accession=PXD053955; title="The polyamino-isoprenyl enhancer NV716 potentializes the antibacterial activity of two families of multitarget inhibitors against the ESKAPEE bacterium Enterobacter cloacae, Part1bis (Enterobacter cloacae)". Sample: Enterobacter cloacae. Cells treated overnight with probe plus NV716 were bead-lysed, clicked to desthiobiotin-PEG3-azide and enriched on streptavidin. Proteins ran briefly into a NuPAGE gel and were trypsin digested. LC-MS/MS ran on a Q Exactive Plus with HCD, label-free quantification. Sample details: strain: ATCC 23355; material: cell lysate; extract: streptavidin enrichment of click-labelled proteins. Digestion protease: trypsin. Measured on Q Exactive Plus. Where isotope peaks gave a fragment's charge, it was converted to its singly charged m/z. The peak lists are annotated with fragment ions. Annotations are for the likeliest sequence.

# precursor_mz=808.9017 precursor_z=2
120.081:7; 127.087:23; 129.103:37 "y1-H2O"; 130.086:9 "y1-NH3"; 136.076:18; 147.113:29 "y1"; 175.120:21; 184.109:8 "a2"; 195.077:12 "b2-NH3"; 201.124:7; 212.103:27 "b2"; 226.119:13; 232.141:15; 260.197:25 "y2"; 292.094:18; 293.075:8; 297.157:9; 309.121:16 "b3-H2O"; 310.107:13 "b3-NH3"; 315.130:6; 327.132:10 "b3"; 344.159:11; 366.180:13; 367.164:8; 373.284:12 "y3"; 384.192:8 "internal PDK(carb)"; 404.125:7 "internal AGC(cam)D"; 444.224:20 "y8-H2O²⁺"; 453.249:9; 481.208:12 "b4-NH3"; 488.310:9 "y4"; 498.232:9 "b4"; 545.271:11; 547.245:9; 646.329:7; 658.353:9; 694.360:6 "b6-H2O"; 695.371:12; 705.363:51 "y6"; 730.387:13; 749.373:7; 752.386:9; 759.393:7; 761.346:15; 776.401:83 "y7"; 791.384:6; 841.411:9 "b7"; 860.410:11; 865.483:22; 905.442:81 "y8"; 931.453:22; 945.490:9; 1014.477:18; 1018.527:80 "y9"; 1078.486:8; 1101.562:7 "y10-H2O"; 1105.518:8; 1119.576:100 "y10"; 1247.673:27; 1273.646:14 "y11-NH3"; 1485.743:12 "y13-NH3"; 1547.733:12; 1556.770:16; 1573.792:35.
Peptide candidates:
  NPDK(carb)TLEAGC(cam)DILK 90%
Mods: carbamylation on K4 and carbamidomethylation on C10; Molecular formula: C67H113N19O25S; Monoisotopic mass: 1615.7876 Da; Precursor mass error: +0.8 ppm; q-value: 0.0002; Taxon: Enterobacter cloacae; Neutral mass: 1615.789 Da; Residues whose order the peaks leave open: N1-P2, G9-C10